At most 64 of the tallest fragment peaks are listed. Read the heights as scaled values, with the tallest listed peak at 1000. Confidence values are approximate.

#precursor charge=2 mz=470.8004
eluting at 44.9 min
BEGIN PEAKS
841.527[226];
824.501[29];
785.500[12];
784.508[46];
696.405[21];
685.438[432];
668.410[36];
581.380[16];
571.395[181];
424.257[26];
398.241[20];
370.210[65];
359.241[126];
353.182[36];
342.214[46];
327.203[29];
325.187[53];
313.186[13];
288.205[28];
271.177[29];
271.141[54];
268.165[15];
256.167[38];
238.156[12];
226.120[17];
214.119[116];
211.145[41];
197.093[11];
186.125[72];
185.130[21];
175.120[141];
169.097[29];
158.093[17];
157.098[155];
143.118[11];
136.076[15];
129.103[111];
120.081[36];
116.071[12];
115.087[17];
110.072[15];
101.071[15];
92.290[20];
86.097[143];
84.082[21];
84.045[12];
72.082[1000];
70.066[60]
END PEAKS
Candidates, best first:
* VGVNVLALR - 99%
Mods: none; Intensity explained: 87%; Bond coverage: 7 of 8; Precursor neutral mass: 939.586 Da
Fragment assignments: 72.082 imm. V | 685.438 y6 | 841.527 y8 | 571.395 y5 | 157.098 b2 | 86.097 imm. L/I | 175.120 y1 | 359.241 y3 | 214.119 internal VN | 129.103 a2 | 186.125 internal VN-CO | 370.210 b4 | 271.141 internal GVN | 784.508 y7 | 342.214 y3-NH3 | 256.167 b3 | 668.410 y6-NH3 | 353.182 b4-NH3 | 327.203 internal NVL | 824.501 y8-NH3 | 271.177 y2-NH3 | 288.205 y2 | 185.130 internal LA | 398.241 internal NVLA | 158.093 y1-NH3 | 313.186 internal VNV | 238.156 b3-H2O

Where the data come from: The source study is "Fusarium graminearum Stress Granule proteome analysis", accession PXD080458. Sample source (organism): Fusarium graminearum. Sample conditions: extract: stress granule-enriched fraction. Proteolysis: trypsin. The mass spectrometer used for acquisition was Q Exactive.